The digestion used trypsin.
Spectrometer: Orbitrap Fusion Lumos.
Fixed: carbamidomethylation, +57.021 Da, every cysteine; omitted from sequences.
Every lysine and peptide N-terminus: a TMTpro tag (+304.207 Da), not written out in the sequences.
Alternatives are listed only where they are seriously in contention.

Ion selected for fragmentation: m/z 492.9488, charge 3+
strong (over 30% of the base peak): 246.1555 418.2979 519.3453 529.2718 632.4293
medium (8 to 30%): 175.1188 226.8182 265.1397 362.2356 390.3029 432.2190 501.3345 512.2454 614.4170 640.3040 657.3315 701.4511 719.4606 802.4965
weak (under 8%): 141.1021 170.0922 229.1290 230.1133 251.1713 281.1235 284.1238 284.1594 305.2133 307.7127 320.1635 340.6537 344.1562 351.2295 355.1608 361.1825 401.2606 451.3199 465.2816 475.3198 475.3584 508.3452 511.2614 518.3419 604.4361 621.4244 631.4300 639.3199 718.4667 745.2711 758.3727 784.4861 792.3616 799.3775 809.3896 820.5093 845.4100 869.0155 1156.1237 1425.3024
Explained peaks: {"175.1188": "y1 +R", "246.1555": "y2 +A", "361.1825": "y3 +D", "432.2190": "y4 +A", "529.2718": "y5 +P", "265.1397": "y5++", "657.3315": "y6 +Q", "758.3727": "y7 +T", "845.4100": "y8 +S", "418.2979": "b1 +I", "519.3453": "b2 +T", "632.4293": "b3 +L", "719.4606": "b4 +S", "820.5093": "b5 +T", "229.1290": "y2-NH3", "344.1562": "y3-NH3", "511.2614": "y5-H2O", "512.2454": "y5-NH3", "639.3199": "y6-H2O", "640.3040": "y6-NH3", "320.1635": "y6-H2O++", "501.3345": "b2-H2O", "614.4170": "b3-H2O", "701.4511": "b4-H2O", "802.4965": "b5-H2O", "390.3029": "a1", "604.4361": "a3", "230.1133": "internal TQ", "284.1238": "internal PAD", "355.1608": "internal PADA", "305.2133": "intact tag"}
Possible sequences:
1. ITLSTQPADAR	0.99
Mods: only the fixed ones
Calculated mass: 1475.8268 Da
Mass error: -1.5 ppm
Explained intensity: 85%
Bond coverage: 10 of 10
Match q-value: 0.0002
Neutral mass: 1475.825 Da
Order not fixed by the main ion series: none